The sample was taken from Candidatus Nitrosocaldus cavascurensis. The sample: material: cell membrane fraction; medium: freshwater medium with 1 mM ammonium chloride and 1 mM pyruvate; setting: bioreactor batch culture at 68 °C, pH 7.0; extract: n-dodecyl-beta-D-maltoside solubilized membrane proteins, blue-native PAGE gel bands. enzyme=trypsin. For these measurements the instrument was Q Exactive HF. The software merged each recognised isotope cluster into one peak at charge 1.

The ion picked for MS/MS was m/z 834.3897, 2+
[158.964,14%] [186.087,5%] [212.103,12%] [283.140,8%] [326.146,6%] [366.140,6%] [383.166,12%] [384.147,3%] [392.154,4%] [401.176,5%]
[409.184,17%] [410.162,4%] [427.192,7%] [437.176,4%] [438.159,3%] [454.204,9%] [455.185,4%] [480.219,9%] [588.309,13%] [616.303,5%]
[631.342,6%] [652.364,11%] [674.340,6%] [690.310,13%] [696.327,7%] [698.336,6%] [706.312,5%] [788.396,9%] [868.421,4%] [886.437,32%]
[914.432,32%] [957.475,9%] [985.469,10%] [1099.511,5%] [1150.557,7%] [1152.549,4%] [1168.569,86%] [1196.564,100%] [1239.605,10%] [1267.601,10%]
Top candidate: ANNTAPNAPS(+27.99)NPATGSR, 0.20 / ANNTAPNAPSNPATGS(+27.99)R, 0.05 / ANNTAPNAPSNPAT(+27.99)GSR, 0.05
The fragments leave the site open.
What each peak is (best match):
* 186.087 = b2
* 283.140 = int APN
* 383.166 = b4-H2O
* 384.147 = b4-NH3
* 401.176 = b4
* 454.204 = b5-H2O
* 455.185 = b5-NH3
* 588.309 = y6
* 914.432 = y9
* 985.469 = y10
* 1099.511 = y11
* 1196.564 = y12
* 1267.601 = y13